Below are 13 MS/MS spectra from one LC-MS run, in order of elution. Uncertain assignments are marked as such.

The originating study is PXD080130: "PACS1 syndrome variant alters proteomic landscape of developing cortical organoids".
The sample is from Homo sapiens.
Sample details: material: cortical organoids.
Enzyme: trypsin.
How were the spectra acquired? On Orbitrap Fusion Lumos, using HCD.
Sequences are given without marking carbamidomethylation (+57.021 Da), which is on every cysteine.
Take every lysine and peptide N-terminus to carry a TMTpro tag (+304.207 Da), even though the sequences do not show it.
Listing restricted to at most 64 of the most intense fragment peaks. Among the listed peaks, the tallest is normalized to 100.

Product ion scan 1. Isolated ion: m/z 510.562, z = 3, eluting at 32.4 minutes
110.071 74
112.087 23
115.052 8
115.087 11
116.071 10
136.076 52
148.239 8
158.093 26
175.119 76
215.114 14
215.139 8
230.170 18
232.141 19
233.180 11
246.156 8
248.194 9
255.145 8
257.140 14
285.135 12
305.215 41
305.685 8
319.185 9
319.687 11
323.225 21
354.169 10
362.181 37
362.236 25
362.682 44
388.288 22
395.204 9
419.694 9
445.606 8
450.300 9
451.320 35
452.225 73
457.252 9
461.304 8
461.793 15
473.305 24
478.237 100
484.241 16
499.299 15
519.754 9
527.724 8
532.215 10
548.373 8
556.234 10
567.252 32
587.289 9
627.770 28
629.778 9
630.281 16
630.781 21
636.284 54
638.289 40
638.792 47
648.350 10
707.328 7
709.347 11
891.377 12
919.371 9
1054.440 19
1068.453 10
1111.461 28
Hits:
#1 GYS[+79.9663]DRDGYGR - high
#2 GY[+79.9663]SDRDGYGR - very low
Modifications: phosphorylation on S3
Elemental formula: C55[13C]7H94N17[15N]2O24P
Matched intensity: 33%
Cleavages seen: 8 of 9
Labelled peaks (top candidate):
110.071 74 none
112.087 23 immonium R-NH3
115.052 8 none
115.087 11 none
116.071 10 none
136.076 52 immonium Y
148.239 8 none
158.093 26 y1-NH3
175.119 76 y1
215.114 14 y2-NH3
215.139 8 none
230.170 18 none
232.141 19 y2
233.180 11 none
246.156 8 none
248.194 9 none
255.145 8 none
257.140 14 none
285.135 12 none
305.215 41 cleaved tag
305.685 8 none
319.185 9 none
319.687 11 none
323.225 21 none
354.169 10 none
362.181 37 y6^2
362.236 25 b1
362.682 44 none
388.288 22 none
395.204 9 y3
419.694 9 y7^2
445.606 8 none
450.300 9 none
451.320 35 none
452.225 73 y4
457.252 9 none
461.304 8 none
461.793 15 none
473.305 24 none
478.237 100 none
484.241 16 none
499.299 15 none
519.754 9 none
527.724 8 none
532.215 10 none
548.373 8 none
556.234 10 none
567.252 32 y5
587.289 9 none
627.770 28 none
629.778 9 none
630.281 16 none
630.781 21 none
636.284 54 none
638.289 40 none
638.792 47 none
648.350 10 none
707.328 7 none
709.347 11 b4-H3PO4
891.377 12 none
919.371 9 none
1054.440 19 none
1068.453 10 none
1111.461 28 none

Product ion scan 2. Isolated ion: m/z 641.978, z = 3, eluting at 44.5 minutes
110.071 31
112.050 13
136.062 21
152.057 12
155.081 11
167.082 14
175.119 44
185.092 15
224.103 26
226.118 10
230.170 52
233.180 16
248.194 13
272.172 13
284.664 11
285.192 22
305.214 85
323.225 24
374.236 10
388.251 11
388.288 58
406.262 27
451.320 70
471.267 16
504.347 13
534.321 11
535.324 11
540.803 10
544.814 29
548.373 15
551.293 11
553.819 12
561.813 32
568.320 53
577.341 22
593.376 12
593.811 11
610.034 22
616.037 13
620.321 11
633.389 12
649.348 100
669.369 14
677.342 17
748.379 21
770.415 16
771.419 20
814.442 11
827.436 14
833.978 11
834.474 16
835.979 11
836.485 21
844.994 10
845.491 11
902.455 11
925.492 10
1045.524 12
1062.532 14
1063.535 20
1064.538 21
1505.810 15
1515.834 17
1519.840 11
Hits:
#1 TQDPSS[+79.9663]PGTTPPQAR - moderate
#2 TQDPS[+79.9663]SPGTTPPQAR - very low
Labelled peaks (top candidate):
110.071 31 none
112.050 13 none
136.062 21 none
152.057 12 none
155.081 11 none
167.082 14 none
175.119 44 y1
185.092 15 none
224.103 26 none
226.118 10 none
230.170 52 none
233.180 16 none
248.194 13 none
272.172 13 none
284.664 11 y5^2
285.192 22 none
305.214 85 cleaved tag
323.225 24 none
374.236 10 none
388.251 11 none
388.288 58 none
406.262 27 b1
451.320 70 none
471.267 16 y4
504.347 13 none
534.321 11 b2
535.324 11 none
540.803 10 none
544.814 29 none
548.373 15 none
551.293 11 y5-NH3
553.819 12 none
561.813 32 none
568.320 53 y5
577.341 22 none
593.376 12 none
593.811 11 none
610.034 22 none
616.037 13 none
620.321 11 none
633.389 12 none
649.348 100 b3
669.369 14 y6
677.342 17 none
748.379 21 none
770.415 16 y7
771.419 20 none
814.442 11 none
827.436 14 y8
833.978 11 none
834.474 16 none
835.979 11 none
836.485 21 none
844.994 10 none
845.491 11 none
902.455 11 b6-H3PO4
925.492 10 none
1045.524 12 none
1062.532 14 none
1063.535 20 none
1064.538 21 none
1505.810 15 none
1515.834 17 none
1519.840 11 none

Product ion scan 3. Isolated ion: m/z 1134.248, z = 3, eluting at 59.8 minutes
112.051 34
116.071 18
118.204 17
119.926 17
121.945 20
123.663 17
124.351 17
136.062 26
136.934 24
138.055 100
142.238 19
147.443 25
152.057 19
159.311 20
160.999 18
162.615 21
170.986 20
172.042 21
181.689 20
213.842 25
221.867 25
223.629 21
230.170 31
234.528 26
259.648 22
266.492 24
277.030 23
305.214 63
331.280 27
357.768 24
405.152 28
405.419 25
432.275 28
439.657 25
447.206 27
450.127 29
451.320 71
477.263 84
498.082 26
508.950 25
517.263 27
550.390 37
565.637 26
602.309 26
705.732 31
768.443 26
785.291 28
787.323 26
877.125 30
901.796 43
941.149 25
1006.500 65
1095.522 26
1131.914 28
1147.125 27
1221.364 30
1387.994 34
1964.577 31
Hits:
#1 GDVTAEEAAGAS[+79.9663]PAKANGQENGHVK - low
#2 GDVT[+79.9663]AEEAAGASPAKANGQENGHVK - very low
Labelled peaks (top candidate):
112.051 34 none
116.071 18 none
118.204 17 none
119.926 17 none
121.945 20 none
123.663 17 none
124.351 17 none
136.062 26 none
136.934 24 none
138.055 100 none
142.238 19 none
147.443 25 none
152.057 19 none
159.311 20 none
160.999 18 none
162.615 21 none
170.986 20 none
172.042 21 none
181.689 20 none
213.842 25 none
221.867 25 none
223.629 21 none
230.170 31 none
234.528 26 none
259.648 22 none
266.492 24 none
277.030 23 none
305.214 63 cleaved tag
331.280 27 none
357.768 24 none
405.152 28 none
405.419 25 none
432.275 28 none
439.657 25 none
447.206 27 none
450.127 29 none
451.320 71 y1
477.263 84 b2
498.082 26 none
508.950 25 none
517.263 27 none
550.390 37 y2
565.637 26 none
602.309 26 none
705.732 31 none
768.443 26 none
785.291 28 none
787.323 26 none
877.125 30 none
901.796 43 none
941.149 25 none
1006.500 65 b7
1095.522 26 none
1131.914 28 none
1147.125 27 none
1221.364 30 none
1387.994 34 none
1964.577 31 none

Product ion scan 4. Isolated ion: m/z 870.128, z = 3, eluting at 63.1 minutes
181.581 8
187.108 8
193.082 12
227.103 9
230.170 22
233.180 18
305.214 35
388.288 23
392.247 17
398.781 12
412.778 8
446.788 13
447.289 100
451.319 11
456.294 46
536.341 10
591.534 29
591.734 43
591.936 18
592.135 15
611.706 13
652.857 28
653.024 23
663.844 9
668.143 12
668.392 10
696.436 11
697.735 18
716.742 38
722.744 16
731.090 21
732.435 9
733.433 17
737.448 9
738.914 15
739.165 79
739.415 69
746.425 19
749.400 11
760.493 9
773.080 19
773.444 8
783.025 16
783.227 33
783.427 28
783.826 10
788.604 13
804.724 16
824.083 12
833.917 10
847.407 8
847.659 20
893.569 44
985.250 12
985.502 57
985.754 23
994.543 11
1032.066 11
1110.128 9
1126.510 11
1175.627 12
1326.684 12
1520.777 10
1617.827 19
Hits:
#1 SKS[+79.9663]PPKSPEEEGAVSS - high
Modifications: phosphorylation on S3
Elemental formula: C91[13C]21H186N21[15N]6O40P
Matched intensity: 20%
Cleavages seen: 5 of 15
Labelled peaks:
181.581 8 none
187.108 8 none
193.082 12 y2
227.103 9 none
230.170 22 none
233.180 18 none
305.214 35 cleaved tag
388.288 23 none
392.247 17 b1
398.781 12 none
412.778 8 b2^2
446.788 13 none
447.289 100 b3-H3PO4^2
451.319 11 none
456.294 46 none
536.341 10 none
591.534 29 none
591.734 43 none
591.936 18 none
592.135 15 none
611.706 13 none
652.857 28 none
653.024 23 none
663.844 9 none
668.143 12 none
668.392 10 none
696.436 11 none
697.735 18 none
716.742 38 none
722.744 16 none
731.090 21 none
732.435 9 none
733.433 17 none
737.448 9 none
738.914 15 none
739.165 79 none
739.415 69 none
746.425 19 none
749.400 11 none
760.493 9 b6-H3PO4^2
773.080 19 none
773.444 8 none
783.025 16 none
783.227 33 none
783.427 28 none
783.826 10 none
788.604 13 none
804.724 16 none
824.083 12 none
833.917 10 none
847.407 8 none
847.659 20 none
893.569 44 b3-H3PO4
985.250 12 none
985.502 57 none
985.754 23 none
994.543 11 none
1032.066 11 none
1110.128 9 b13-H3PO4^2
1126.510 11 none
1175.627 12 none
1326.684 12 none
1520.777 10 y12
1617.827 19 y13

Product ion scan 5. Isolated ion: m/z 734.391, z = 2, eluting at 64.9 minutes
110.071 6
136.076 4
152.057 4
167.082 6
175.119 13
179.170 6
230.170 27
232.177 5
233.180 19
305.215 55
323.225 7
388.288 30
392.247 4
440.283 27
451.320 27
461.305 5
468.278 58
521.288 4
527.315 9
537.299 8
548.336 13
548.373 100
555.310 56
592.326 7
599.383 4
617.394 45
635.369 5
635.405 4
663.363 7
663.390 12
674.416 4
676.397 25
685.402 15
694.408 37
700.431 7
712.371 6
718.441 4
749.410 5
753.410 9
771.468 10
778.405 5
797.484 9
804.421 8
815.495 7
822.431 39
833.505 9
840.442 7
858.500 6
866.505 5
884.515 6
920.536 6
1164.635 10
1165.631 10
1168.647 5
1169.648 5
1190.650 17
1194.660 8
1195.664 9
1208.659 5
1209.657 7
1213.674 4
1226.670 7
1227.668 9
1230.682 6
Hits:
#1 YSPTS[+79.9663]PK - high
Modifications: phosphorylation on S5
Elemental formula: C51[13C]14H105N10[15N]4O21P
Matched intensity: 51%
Cleavages seen: 5 of 6
Labelled peaks:
110.071 6 none
136.076 4 immonium Y
152.057 4 none
167.082 6 none
175.119 13 none
179.170 6 none
230.170 27 none
232.177 5 none
233.180 19 none
305.215 55 cleaved tag
323.225 7 none
388.288 30 none
392.247 4 none
440.283 27 a1
451.320 27 y1
461.305 5 none
468.278 58 b1
521.288 4 none
527.315 9 a2
537.299 8 b2-H2O
548.336 13 none
548.373 100 y2
555.310 56 b2
592.326 7 none
599.383 4 none
617.394 45 y3-H3PO4
635.369 5 none
635.405 4 none
663.363 7 none
663.390 12 none
674.416 4 none
676.397 25 none
685.402 15 parent-H3PO4^2
694.408 37 none
700.431 7 none
712.371 6 none
718.441 4 y4-H3PO4
749.410 5 none
753.410 9 b4
771.468 10 none
778.405 5 none
797.484 9 none
804.421 8 none
815.495 7 y5-H3PO4
822.431 39 b5-H3PO4
833.505 9 none
840.442 7 none
858.500 6 none
866.505 5 none
884.515 6 none
920.536 6 none
1164.635 10 none
1165.631 10 none
1168.647 5 none
1169.648 5 none
1190.650 17 none
1194.660 8 none
1195.664 9 none
1208.659 5 none
1209.657 7 none
1213.674 4 none
1226.670 7 none
1227.668 9 none
1230.682 6 none

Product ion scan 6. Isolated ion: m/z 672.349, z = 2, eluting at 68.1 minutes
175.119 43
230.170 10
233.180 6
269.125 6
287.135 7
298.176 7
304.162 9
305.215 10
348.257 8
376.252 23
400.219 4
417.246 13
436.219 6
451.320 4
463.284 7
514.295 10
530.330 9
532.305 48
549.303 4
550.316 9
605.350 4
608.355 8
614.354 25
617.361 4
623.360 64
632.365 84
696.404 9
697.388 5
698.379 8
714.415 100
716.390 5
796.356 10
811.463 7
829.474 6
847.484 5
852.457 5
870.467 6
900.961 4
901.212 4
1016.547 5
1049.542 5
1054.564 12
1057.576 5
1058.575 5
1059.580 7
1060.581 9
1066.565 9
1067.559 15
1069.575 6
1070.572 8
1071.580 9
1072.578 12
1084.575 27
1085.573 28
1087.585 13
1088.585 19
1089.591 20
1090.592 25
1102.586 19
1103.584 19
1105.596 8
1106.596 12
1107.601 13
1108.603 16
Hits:
#1 ASS[+79.9663]PSLIER - very high
Modifications: phosphorylation on S3
Elemental formula: C48[13C]7H96N13[15N]2O21P
Matched intensity: 43%
Cleavages seen: 8 of 8
Labelled peaks:
175.119 43 y1
230.170 10 none
233.180 6 none
269.125 6 none
287.135 7 y2-NH3
298.176 7 internal PSL
304.162 9 y2
305.215 10 cleaved tag
348.257 8 a1
376.252 23 b1
400.219 4 y3-NH3
417.246 13 y3
436.219 6 none
451.320 4 none
463.284 7 b2
514.295 10 none
530.330 9 y4
532.305 48 b3-H3PO4
549.303 4 none
550.316 9 none
605.350 4 none
608.355 8 none
614.354 25 none
617.361 4 y5
623.360 64 parent-H3PO4^2
632.365 84 none
696.404 9 y6-H2O
697.388 5 y6-NH3
698.379 8 none
714.415 100 y6
716.390 5 b5-H3PO4
796.356 10 b5-H2O
811.463 7 none
829.474 6 b6-H3PO4
847.484 5 none
852.457 5 none
870.467 6 y8-H3PO4
900.961 4 none
901.212 4 none
1016.547 5 none
1049.542 5 none
1054.564 12 none
1057.576 5 none
1058.575 5 none
1059.580 7 none
1060.581 9 none
1066.565 9 none
1067.559 15 none
1069.575 6 none
1070.572 8 none
1071.580 9 none
1072.578 12 none
1084.575 27 none
1085.573 28 none
1087.585 13 none
1088.585 19 none
1089.591 20 none
1090.592 25 none
1102.586 19 none
1103.584 19 none
1105.596 8 none
1106.596 12 none
1107.601 13 none
1108.603 16 none

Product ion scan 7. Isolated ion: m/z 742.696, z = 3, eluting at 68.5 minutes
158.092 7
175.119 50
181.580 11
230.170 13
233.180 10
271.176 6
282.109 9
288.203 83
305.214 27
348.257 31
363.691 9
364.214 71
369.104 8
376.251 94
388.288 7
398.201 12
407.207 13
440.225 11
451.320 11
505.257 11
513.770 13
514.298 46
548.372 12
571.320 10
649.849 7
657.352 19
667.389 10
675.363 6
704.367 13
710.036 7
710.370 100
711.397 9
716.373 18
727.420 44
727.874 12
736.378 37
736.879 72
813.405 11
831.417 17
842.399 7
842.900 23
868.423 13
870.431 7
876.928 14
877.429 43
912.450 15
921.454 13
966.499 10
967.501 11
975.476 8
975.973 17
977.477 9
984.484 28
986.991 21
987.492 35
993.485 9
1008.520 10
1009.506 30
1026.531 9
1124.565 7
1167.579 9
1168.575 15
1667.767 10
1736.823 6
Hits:
#1 APS[+79.9663]DSSLGTPSDGRPELR - low
#2 APSDS[+79.9663]SLGTPSDGRPELR - very low
#3 APSDSS[+79.9663]LGTPSDGRPELR - very low
Labelled peaks (top candidate):
158.092 7 y1-NH3
175.119 50 y1
181.580 11 none
230.170 13 none
233.180 10 none
271.176 6 y2-NH3
282.109 9 none
288.203 83 y2
305.214 27 cleaved tag
348.257 31 a1
363.691 9 none
364.214 71 y6^2
369.104 8 none
376.251 94 b1
388.288 7 none
398.201 12 none
407.207 13 none
440.225 11 internal GRPE
451.320 11 none
505.257 11 y9-NH3^2
513.770 13 y9^2
514.298 46 y4
548.372 12 none
571.320 10 none
649.849 7 none
657.352 19 b4-H3PO4
667.389 10 none
675.363 6 none
704.367 13 none
710.036 7 parent-H3PO4^3
710.370 100 none
711.397 9 none
716.373 18 none
727.420 44 y6
727.874 12 none
736.378 37 y14^2
736.879 72 none
813.405 11 none
831.417 17 b6-H3PO4
842.399 7 none
842.900 23 none
868.423 13 none
870.431 7 none
876.928 14 y17-H3PO4^2
877.429 43 none
912.450 15 y8-NH3
921.454 13 none
966.499 10 none
967.501 11 none
975.476 8 none
975.973 17 none
977.477 9 none
984.484 28 none
986.991 21 none
987.492 35 none
993.485 9 none
1008.520 10 y9-H2O
1009.506 30 y9-NH3
1026.531 9 y9
1124.565 7 none
1167.579 9 y11-NH3
1168.575 15 none
1667.767 10 none
1736.823 6 none

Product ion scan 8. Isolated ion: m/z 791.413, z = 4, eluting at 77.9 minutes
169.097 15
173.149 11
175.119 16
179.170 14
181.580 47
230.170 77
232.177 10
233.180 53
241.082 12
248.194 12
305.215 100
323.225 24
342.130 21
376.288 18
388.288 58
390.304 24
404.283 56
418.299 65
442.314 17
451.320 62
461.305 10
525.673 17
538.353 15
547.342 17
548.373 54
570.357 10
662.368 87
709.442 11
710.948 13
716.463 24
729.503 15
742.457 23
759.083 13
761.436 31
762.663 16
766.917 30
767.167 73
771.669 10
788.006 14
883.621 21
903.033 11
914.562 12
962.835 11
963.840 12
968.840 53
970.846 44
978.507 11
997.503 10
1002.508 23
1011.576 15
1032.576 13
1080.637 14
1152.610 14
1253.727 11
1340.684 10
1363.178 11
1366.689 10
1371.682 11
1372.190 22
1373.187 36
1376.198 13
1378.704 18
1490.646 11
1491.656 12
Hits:
#1 IEDVGS[+79.9663]DEEDDSGKDKK - very high
Modifications: phosphorylation on S6
Elemental formula: C106[13C]28H221N24[15N]8O51P
Matched intensity: 39%
Cleavages seen: 8 of 16
Labelled peaks:
169.097 15 none
173.149 11 none
175.119 16 none
179.170 14 none
181.580 47 none
230.170 77 none
232.177 10 none
233.180 53 none
241.082 12 none
248.194 12 none
305.215 100 cleaved tag
323.225 24 none
342.130 21 none
376.288 18 none
388.288 58 none
390.304 24 a1
404.283 56 none
418.299 65 b1
442.314 17 y2^2
451.320 62 y1
461.305 10 none
525.673 17 y6^3
538.353 15 none
547.342 17 b2
548.373 54 none
570.357 10 none
662.368 87 b3
709.442 11 none
710.948 13 none
716.463 24 none
729.503 15 none
742.457 23 none
759.083 13 none
761.436 31 b4
762.663 16 none
766.917 30 parent-H3PO4^4
767.167 73 parent-H3PO4^4 isotope
771.669 10 none
788.006 14 y6^2
883.621 21 y2
903.033 11 y8^2
914.562 12 none
962.835 11 none
963.840 12 none
968.840 53 none
970.846 44 none
978.507 11 none
997.503 10 none
1002.508 23 b7-H3PO4
1011.576 15 none
1032.576 13 none
1080.637 14 none
1152.610 14 y13-H3PO4^2
1253.727 11 none
1340.684 10 none
1363.178 11 none
1366.689 10 none
1371.682 11 none
1372.190 22 none
1373.187 36 none
1376.198 13 none
1378.704 18 none
1490.646 11 b11-H3PO4
1491.656 12 b11-H3PO4 isotope

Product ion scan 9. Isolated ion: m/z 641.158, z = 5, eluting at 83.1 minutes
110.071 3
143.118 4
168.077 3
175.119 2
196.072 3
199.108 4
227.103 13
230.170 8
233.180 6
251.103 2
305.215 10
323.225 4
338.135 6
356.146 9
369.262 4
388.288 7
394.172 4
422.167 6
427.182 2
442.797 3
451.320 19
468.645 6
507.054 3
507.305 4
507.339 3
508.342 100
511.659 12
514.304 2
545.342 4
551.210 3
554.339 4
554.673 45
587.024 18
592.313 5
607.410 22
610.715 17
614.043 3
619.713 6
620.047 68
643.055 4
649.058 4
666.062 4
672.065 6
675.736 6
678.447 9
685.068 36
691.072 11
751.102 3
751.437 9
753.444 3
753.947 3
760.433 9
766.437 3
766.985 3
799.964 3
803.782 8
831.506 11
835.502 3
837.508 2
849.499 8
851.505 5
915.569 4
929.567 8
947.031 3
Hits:
#1 KFSKEEPVSS[+79.9663]GPEEAVGK - low
#2 KFSKEEPVS[+79.9663]SGPEEAVGK - low
Labelled peaks (top candidate):
110.071 3 none
143.118 4 none
168.077 3 none
175.119 2 none
196.072 3 none
199.108 4 internal EP-CO
227.103 13 internal EP
230.170 8 none
233.180 6 none
251.103 2 none
305.215 10 cleaved tag
323.225 4 none
338.135 6 internal EEP-H2O
356.146 9 internal EEP
369.262 4 b1^2
388.288 7 none
394.172 4 none
422.167 6 none
427.182 2 internal PEEA
442.797 3 b2^2
451.320 19 y1
468.645 6 b4^3
507.054 3 none
507.305 4 none
507.339 3 none
508.342 100 y2
511.659 12 b5^3
514.304 2 none
545.342 4 none
551.210 3 none
554.339 4 none
554.673 45 b6^3
587.024 18 b7^3
592.313 5 none
607.410 22 y3
610.715 17 none
614.043 3 none
619.713 6 none
620.047 68 b8^3
643.055 4 none
649.058 4 b9^3
666.062 4 none
672.065 6 none
675.736 6 none
678.447 9 y4
685.068 36 none
691.072 11 none
751.102 3 none
751.437 9 none
753.444 3 none
753.947 3 none
760.433 9 none
766.437 3 none
766.985 3 b5^2
799.964 3 none
803.782 8 none
831.506 11 b6^2
835.502 3 none
837.508 2 none
849.499 8 none
851.505 5 none
915.569 4 none
929.567 8 b8^2
947.031 3 none

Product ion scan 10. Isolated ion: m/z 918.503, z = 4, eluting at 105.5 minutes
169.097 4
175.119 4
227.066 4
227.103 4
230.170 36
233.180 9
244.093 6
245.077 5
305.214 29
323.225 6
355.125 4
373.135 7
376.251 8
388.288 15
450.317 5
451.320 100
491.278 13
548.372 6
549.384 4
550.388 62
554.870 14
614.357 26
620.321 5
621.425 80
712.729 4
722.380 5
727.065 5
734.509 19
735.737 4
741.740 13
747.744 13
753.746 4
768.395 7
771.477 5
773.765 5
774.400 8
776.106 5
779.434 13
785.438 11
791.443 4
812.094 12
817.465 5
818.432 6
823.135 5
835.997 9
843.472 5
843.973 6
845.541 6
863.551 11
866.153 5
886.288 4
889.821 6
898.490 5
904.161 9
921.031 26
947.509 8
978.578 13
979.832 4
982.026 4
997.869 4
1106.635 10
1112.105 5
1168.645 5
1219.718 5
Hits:
#1 ADEGKKETS[+79.9663]PESSLIQDEIAVK - moderate
#2 ADEGKKET[+79.9663]SPESSLIQDEIAVK - very low
Labelled peaks (top candidate):
169.097 4 none
175.119 4 none
227.066 4 internal DE-H2O
227.103 4 internal PE
230.170 36 none
233.180 9 none
244.093 6 internal QD
245.077 5 internal DE
305.214 29 cleaved tag
323.225 6 none
355.125 4 internal QDE-H2O
373.135 7 internal QDE
376.251 8 b1
388.288 15 none
450.317 5 none
451.320 100 y1
491.278 13 b2
548.372 6 none
549.384 4 none
550.388 62 y2
554.870 14 none
614.357 26 none
620.321 5 b3
621.425 80 y3
712.729 4 none
722.380 5 b11^3
727.065 5 none
734.509 19 y4
735.737 4 none
741.740 13 none
747.744 13 none
753.746 4 none
768.395 7 none
771.477 5 b6^2
773.765 5 none
774.400 8 none
776.106 5 none
779.434 13 none
785.438 11 none
791.443 4 none
812.094 12 none
817.465 5 none
818.432 6 none
823.135 5 none
835.997 9 b7^2
843.472 5 none
843.973 6 none
845.541 6 y5-H2O
863.551 11 y5
866.153 5 none
886.288 4 none
889.821 6 none
898.490 5 none
904.161 9 none
921.031 26 b9-H3PO4^2
947.509 8 none
978.578 13 y6
979.832 4 b18^3
982.026 4 none
997.869 4 none
1106.635 10 y7
1112.105 5 none
1168.645 5 none
1219.718 5 y8

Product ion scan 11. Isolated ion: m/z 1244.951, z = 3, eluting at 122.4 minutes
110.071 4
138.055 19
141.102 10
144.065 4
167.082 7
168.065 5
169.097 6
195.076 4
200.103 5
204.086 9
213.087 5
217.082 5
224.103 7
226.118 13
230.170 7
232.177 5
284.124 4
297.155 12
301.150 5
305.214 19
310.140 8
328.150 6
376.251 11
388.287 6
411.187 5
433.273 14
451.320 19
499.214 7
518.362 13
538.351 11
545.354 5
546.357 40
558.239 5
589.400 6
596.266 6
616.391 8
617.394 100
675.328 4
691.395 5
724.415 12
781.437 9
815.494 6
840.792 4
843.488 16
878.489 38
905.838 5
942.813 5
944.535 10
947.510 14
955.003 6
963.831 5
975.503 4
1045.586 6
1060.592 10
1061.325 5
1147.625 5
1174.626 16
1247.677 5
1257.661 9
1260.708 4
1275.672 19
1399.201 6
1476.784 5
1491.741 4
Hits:
#1 AGLAPETTETPAGASETAQATDLSLS[+79.9663]PGGESK - very high
Modifications: phosphorylation on S26
Elemental formula: C142[13C]14H257N36[15N]4O62P
Matched intensity: 74%
Cleavages seen: 14 of 31
Labelled peaks:
110.071 4 none
138.055 19 none
141.102 10 internal AP-CO
144.065 4 none
167.082 7 none
168.065 5 none
169.097 6 internal AP
195.076 4 none
200.103 5 internal AQ
204.086 9 none
213.087 5 none
217.082 5 internal SE
224.103 7 none
226.118 13 internal PAG
230.170 7 none
232.177 5 none
284.124 4 none
297.155 12 internal PAGA
301.150 5 internal TAQ
305.214 19 cleaved tag
310.140 8 internal PET-H2O
328.150 6 internal PET
376.251 11 b1
388.287 6 none
411.187 5 none
433.273 14 b2
451.320 19 y1
499.214 7 none
518.362 13 a3
538.351 11 y2
545.354 5 none
546.357 40 b3
558.239 5 internal PETTE
589.400 6 a4
596.266 6 none
616.391 8 none
617.394 100 b4
675.328 4 none
691.395 5 none
724.415 12 y4
781.437 9 y5
815.494 6 a6
840.792 4 none
843.488 16 b6
878.489 38 y6
905.838 5 none
942.813 5 none
944.535 10 b7
947.510 14 y7-H3PO4
955.003 6 none
963.831 5 none
975.503 4 none
1045.586 6 b8
1060.592 10 y8-H3PO4
1061.325 5 none
1147.625 5 y9-H3PO4
1174.626 16 b9
1247.677 5 a10
1257.661 9 b10-H2O
1260.708 4 y10-H3PO4
1275.672 19 b10
1399.201 6 none
1476.784 5 y12-H3PO4
1491.741 4 none

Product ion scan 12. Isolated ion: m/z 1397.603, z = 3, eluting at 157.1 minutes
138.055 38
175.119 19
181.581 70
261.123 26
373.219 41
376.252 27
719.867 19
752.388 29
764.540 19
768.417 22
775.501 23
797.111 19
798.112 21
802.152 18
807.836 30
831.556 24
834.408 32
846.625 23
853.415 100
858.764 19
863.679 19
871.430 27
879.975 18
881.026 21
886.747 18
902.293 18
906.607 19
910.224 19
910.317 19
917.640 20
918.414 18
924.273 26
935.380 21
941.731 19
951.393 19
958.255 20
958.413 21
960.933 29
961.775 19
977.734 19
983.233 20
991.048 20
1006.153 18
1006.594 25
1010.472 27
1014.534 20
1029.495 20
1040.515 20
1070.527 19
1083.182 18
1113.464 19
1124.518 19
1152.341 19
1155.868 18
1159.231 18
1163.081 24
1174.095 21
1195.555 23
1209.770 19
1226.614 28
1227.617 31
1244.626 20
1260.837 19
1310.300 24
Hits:
#1 ANFDEENAYFEDEEEDSSNVDLPYIPAENS[+79.9663]PTR - high
Modifications: phosphorylation on S30
Elemental formula: C171[13C]7H258N41[15N]2O72P
Matched intensity: 25%
Cleavages seen: 8 of 32
Labelled peaks:
138.055 38 none
175.119 19 y1
181.581 70 none
261.123 26 none
373.219 41 y3
376.252 27 b1
719.867 19 none
752.388 29 b4
764.540 19 none
768.417 22 none
775.501 23 none
797.111 19 none
798.112 21 none
802.152 18 none
807.836 30 none
831.556 24 none
834.408 32 none
846.625 23 none
853.415 100 y8-H3PO4
858.764 19 none
863.679 19 none
871.430 27 none
879.975 18 none
881.026 21 none
886.747 18 none
902.293 18 none
906.607 19 none
910.224 19 none
910.317 19 none
917.640 20 none
918.414 18 y16-NH3^2
924.273 26 none
935.380 21 none
941.731 19 none
951.393 19 y8
958.255 20 none
958.413 21 none
960.933 29 none
961.775 19 none
977.734 19 none
983.233 20 none
991.048 20 none
1006.153 18 none
1006.594 25 none
1010.472 27 b6
1014.534 20 none
1029.495 20 none
1040.515 20 none
1070.527 19 none
1083.182 18 none
1113.464 19 none
1124.518 19 b7
1152.341 19 none
1155.868 18 none
1159.231 18 none
1163.081 24 none
1174.095 21 none
1195.555 23 b8
1209.770 19 none
1226.614 28 y11-H3PO4
1227.617 31 y11-H3PO4 isotope
1244.626 20 none
1260.837 19 none
1310.300 24 none

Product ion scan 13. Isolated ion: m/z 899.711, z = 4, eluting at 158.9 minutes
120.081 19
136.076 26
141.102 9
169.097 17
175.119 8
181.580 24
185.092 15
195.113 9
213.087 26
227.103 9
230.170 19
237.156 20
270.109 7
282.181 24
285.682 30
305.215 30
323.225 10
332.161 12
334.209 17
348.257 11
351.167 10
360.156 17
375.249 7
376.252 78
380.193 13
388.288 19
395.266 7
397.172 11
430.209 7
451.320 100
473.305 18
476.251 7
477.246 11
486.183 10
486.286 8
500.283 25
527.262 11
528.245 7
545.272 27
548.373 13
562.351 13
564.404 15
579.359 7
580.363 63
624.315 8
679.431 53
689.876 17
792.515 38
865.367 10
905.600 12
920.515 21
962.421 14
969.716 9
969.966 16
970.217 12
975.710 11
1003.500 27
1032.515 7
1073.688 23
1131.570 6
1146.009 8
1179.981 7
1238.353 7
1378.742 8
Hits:
#1 APPPPSS[+79.9663]PPPGGAPDGSEPSPDFPALLVEK - low
#2 APPPPS[+79.9663]SPPPGGAPDGSEPSPDFPALLVEK - very low
Labelled peaks (top candidate):
120.081 19 immonium F
136.076 26 none
141.102 9 none
169.097 17 none
175.119 8 none
181.580 24 none
185.092 15 none
195.113 9 none
213.087 26 none
227.103 9 none
230.170 19 none
237.156 20 none
270.109 7 internal PDG
282.181 24 internal PAL
285.682 30 none
305.215 30 cleaved tag
323.225 10 none
332.161 12 none
334.209 17 none
348.257 11 a1
351.167 10 none
360.156 17 internal PDF
375.249 7 none
376.252 78 b1
380.193 13 internal PPGGA
388.288 19 none
395.266 7 internal PALL
397.172 11 internal PSPD
430.209 7 none
451.320 100 y1
473.305 18 b2
476.251 7 internal PPPPS
477.246 11 internal PPPGGA
486.183 10 internal PDGSE
486.286 8 none
500.283 25 none
527.262 11 none
528.245 7 internal PDFPA
545.272 27 none
548.373 13 none
562.351 13 y2-H2O
564.404 15 none
579.359 7 none
580.363 63 y2
624.315 8 none
679.431 53 y3
689.876 17 none
792.515 38 y4
865.367 10 none
905.600 12 y5
920.515 21 b7-H3PO4
962.421 14 none
969.716 9 none
969.966 16 none
970.217 12 none
975.710 11 none
1003.500 27 none
1032.515 7 none
1073.688 23 y7
1131.570 6 none
1146.009 8 none
1179.981 7 none
1238.353 7 none
1378.742 8 none